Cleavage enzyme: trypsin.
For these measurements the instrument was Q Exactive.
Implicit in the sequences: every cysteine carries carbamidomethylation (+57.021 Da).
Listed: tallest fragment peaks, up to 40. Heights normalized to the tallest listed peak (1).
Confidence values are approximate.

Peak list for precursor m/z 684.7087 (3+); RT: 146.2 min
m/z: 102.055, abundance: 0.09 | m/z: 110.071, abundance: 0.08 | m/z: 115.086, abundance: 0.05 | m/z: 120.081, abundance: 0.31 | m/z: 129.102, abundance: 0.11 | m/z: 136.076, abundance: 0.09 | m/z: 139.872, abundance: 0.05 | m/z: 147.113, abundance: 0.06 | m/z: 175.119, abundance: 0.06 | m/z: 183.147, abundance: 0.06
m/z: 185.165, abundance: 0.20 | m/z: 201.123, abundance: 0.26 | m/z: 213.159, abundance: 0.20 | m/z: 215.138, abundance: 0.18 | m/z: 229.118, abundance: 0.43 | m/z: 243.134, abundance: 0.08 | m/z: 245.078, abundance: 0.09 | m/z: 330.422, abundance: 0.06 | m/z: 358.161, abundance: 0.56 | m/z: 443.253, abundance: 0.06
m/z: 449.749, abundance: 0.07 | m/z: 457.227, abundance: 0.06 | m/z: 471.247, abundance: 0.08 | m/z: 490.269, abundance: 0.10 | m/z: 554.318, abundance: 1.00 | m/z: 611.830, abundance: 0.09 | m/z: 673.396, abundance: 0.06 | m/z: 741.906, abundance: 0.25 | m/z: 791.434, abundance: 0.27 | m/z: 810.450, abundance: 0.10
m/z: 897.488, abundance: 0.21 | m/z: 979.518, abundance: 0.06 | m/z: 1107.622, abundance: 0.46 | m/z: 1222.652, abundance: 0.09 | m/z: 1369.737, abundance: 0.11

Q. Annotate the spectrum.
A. y(1) +K 147.11; y(5) 673.40; y(6) +H 810.45; y(7) +S 897.49; y(9) +PL 1107.62; y(9)++ 554.32; y(10) +D 1222.65; y(10)++ 611.83; y(12)++ +IF 741.91; y(13)++ +V 791.43; b(2) +LD 229.12; b(3) +E 358.16; b(4) +I 471.25; y(1)-H2O 129.10; a(2) 201.12; a(4) 443.25; IV-CO internal 185.17; IV internal 213.16; EI-CO internal 215.14; EI internal 243.13; DE internal 245.08; DEIV internal 457.23; E immonium 102.06; H immonium 110.07; F immonium 120.08

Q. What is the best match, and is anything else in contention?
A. LDEIVIFDPLSHEQLRK (99%)

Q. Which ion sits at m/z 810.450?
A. m/z 810.450 corresponds to y(6), i.e. the last 6 residues (HEQLRK), charge 1+.

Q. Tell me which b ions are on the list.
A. b2, b3 and b4.

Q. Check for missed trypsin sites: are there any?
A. The missed-cleavage count is 1, with no cut after R16.

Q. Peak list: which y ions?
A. y1, y5, y6, y7, y9, y10, y12 and y13.